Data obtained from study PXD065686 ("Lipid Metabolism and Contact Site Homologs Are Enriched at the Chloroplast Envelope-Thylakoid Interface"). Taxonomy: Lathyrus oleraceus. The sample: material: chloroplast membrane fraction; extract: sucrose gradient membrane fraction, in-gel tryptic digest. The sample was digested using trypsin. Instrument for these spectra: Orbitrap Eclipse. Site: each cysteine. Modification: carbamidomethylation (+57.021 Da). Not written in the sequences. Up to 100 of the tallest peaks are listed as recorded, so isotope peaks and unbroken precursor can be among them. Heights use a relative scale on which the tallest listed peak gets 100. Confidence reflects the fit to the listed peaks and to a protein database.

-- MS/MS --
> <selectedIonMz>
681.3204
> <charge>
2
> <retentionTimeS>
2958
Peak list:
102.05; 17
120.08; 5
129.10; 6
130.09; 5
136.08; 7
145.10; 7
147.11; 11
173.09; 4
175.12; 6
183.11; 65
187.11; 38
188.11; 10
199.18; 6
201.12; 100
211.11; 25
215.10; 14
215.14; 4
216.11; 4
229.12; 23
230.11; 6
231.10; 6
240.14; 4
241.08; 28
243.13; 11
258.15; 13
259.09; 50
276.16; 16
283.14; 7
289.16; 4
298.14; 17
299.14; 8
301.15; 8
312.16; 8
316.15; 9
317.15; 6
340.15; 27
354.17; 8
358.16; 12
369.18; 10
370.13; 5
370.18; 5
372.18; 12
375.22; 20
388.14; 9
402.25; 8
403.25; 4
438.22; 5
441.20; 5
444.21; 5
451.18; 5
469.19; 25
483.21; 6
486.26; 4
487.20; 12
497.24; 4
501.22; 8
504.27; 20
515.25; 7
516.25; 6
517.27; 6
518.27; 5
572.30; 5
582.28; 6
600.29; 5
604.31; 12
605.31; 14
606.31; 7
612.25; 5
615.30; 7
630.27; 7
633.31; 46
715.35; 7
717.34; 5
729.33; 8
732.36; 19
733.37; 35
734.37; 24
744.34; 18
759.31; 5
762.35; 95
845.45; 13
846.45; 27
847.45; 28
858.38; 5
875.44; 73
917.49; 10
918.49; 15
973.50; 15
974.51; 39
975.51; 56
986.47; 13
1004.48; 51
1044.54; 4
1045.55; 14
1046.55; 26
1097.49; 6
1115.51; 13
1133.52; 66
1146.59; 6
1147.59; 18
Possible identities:
  EVEELEEEVEK 99%
Modified residues: none
Elemental formula: C57H92N12O26
Calculated mass: 1360.6246 Da
Error: +1.2 ppm
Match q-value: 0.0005
From protein: Violaxanthin de-epoxidase (KIW84_030223, A0A9D4XP18)
Location: 395-405
Species: Pisum sativum
Measured neutral mass: 1360.626 Da
Peak labels: {"102.05": "a1", "129.10": "y1-H2O", "130.09": "y1-NH3", "147.11": "y1", "201.12": "a2", "211.11": "b2-H2O", "215.14": "int. EL-CO", "229.12": "b2", "231.10": "int. EE-CO", "241.08": "int. EE-H2O", "243.13": "int. EL", "258.15": "y2-H2O", "259.09": "int. EE", "276.16": "y2", "340.15": "b3-H2O", "354.17": "int. EEL-H2O", "358.16": "b3", "370.13": "int. EEE-H2O", "372.18": "int. EEL", "375.22": "y3", "388.14": "int. EEE", "438.22": "y7(2+)", "469.19": "b4-H2O", "486.26": "y4-H2O", "487.20": "b4", "501.22": "int. EELE", "504.27": "y4", "572.30": "a5", "582.28": "b5-H2O", "600.29": "b5", "615.30": "y5-H2O", "633.31": "y5", "729.33": "b6", "744.34": "y6-H2O", "762.35": "y6", "858.38": "b7", "875.44": "y7", "986.47": "y8-H2O", "1004.48": "y8", "1115.51": "y9-H2O", "1133.52": "y9"}